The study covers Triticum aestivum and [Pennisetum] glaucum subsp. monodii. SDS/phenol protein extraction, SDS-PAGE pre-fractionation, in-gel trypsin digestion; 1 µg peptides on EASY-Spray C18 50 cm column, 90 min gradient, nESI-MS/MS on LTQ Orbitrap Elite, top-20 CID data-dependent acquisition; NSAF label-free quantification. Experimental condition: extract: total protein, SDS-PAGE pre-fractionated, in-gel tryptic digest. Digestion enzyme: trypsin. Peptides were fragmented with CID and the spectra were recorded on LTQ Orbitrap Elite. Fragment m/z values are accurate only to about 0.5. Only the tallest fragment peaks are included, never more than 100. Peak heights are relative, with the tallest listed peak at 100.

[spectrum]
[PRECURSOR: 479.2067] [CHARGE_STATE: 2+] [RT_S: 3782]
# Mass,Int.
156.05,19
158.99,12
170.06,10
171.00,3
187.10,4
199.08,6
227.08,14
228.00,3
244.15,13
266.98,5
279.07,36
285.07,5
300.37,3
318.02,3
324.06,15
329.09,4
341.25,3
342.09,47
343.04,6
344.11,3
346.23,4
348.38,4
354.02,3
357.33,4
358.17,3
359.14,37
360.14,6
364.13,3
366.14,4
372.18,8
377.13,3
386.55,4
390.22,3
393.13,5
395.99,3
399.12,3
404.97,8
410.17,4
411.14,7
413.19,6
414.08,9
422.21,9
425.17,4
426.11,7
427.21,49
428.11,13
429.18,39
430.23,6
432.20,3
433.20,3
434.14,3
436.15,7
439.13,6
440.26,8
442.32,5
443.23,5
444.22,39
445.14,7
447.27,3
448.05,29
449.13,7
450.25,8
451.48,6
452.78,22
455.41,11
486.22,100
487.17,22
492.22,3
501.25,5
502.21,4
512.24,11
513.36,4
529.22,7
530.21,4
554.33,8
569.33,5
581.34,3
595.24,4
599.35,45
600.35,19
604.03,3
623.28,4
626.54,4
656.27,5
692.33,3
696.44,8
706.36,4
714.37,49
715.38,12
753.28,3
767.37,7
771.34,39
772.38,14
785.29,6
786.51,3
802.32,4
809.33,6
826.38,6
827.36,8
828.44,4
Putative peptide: WGDLGGSEH, almost certain
Molecular formula: C41H56N12O15 | Calculated monoisotopic mass: 956.3988 Da | Mass error: +0.0 ppm | Explained intensity: 43% | Neutral mass: 956.399 Da | Order taken from the database: none
Annotated peaks:
- y5, 486.22
- y7, 714.37
- y6, 599.35
- y4, 429.18
- y8, 771.34
- b3, 359.14
- y5 13C, 487.17
- y6 13C, 600.35
- y1, 156.05
- b2-NH3, 227.08
- y8 13C, 772.38
- b2, 244.15
- y7 13C, 715.38
- y3, 372.18
- y4-H2O, 411.14
- b5, 529.22
- b3 13C, 360.14
- y4 13C, 430.23
- y2, 285.07
- b8, 802.32